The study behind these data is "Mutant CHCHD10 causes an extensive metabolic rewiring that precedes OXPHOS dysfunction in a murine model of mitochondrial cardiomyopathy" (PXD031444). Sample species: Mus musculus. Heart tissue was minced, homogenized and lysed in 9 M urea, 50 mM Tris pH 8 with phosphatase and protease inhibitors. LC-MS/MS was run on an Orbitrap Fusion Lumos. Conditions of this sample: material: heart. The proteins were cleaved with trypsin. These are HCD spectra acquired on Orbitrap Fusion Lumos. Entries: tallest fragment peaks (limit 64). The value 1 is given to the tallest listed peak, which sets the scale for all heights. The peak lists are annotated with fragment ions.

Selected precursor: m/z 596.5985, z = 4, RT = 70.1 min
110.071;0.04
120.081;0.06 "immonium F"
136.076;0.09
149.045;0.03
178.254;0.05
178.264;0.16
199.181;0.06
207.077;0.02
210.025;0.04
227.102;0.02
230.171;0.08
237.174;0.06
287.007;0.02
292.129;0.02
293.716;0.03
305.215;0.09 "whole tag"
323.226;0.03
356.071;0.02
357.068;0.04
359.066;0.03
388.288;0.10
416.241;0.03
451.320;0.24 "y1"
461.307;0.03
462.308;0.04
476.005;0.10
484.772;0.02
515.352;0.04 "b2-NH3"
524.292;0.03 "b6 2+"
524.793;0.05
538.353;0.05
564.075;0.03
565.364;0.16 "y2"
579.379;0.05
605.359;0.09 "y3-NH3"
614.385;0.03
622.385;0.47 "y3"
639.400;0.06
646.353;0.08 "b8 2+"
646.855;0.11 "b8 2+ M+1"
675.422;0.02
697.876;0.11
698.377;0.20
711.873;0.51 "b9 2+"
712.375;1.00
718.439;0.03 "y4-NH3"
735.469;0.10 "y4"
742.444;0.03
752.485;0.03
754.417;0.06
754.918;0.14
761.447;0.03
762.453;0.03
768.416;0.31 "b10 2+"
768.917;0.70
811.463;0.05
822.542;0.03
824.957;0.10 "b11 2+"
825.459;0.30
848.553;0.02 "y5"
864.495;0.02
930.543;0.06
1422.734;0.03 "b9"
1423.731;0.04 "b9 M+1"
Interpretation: VK[+304.2071]DRDEFPMILIGNK[+304.2071] 0.99
Calculated monoisotopic mass: 2382.3590 Da | Mass error: +2.5 ppm | Intensity explained: 37% | Backbone bonds with an ion: 8 of 14 | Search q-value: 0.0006 | Protein: Ras-related protein R-Ras2 (Rras2, P62071) | Species: Mus musculus